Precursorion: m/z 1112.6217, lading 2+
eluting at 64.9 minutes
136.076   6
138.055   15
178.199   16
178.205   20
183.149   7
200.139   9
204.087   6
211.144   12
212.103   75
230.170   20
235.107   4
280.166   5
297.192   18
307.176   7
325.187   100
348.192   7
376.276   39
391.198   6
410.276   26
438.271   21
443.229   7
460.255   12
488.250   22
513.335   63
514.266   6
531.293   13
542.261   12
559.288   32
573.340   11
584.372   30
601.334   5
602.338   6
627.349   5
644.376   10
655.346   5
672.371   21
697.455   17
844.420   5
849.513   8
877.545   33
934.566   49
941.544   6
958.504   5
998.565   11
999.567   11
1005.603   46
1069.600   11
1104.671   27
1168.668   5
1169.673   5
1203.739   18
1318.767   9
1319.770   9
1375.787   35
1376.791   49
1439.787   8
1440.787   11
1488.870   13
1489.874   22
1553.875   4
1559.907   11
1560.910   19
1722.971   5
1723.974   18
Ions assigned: immonium Y at 136.076; a2 at 183.149; b2 at 211.144; tag ion at 230.170; a3 at 297.192; b3-H2O at 307.176; b3 at 325.187; internal IYA at 348.192; y1 at 376.276; internal NIY at 391.198; a4 at 410.276; b4 at 438.271; internal PNIY at 488.250; y2 at 513.335; internal PNIYA at 559.288; a5 at 573.340; y3 at 584.372; b5 at 601.334; a6 at 644.376; b6-NH3 at 655.346; b6 at 672.371; y4 at 697.455; y6-CH4SO at 877.545; y7-CH4SO at 934.566; y6 at 941.544; y7 at 998.565; y7 13C at 999.567; y8-CH4SO at 1005.603; y8 at 1069.600; y9-CH4SO at 1104.671; y9 at 1168.668; y9 13C at 1169.673; y10-CH4SO at 1203.739; y11-CH4SO at 1318.767; y11-CH4SO 13C at 1319.770; y12-CH4SO at 1375.787; y12-CH4SO 13C at 1376.791; y12 at 1439.787; y12 13C at 1440.787; y13-CH4SO at 1488.870; y13-CH4SO 13C at 1489.874; y14-CH4SO at 1559.907; y14-CH4SO 13C at 1560.910; y15-CH4SO at 1722.971
Suggested sequence: IPNIYAIGDVVAGPM[Oxidation]LAHK[TMT6plex]
Est. probability: 95%
Next best: nothing close
Modifications: oxidation on M15 and a TMT 6/10/11-plex tag on K19; Calculated mass: 2223.2289 Da; Explained intensity: 78%; Backbone bonds with an ion: 14 of 18; Source protein: Dihydrolipoyl dehydrogenase, mitochondrial (Dld, O08749); Precursor neutral mass: 2223.229 Da; Residues whose order the peaks leave open: I1-P2, G8-V10, P14-M15

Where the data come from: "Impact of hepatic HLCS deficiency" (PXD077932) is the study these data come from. Source species: Mus musculus. Conditions of this sample: run type: fraction series; material: liver; genotype: Hlcs floxed; time: 24 h fasted; tmt mix: eGFP-injected control and iCre-injected Hlcs liver knockout; fraction: 7. Proteolytic enzyme: trypsin. Acquisition: HCD on Orbitrap Fusion Lumos.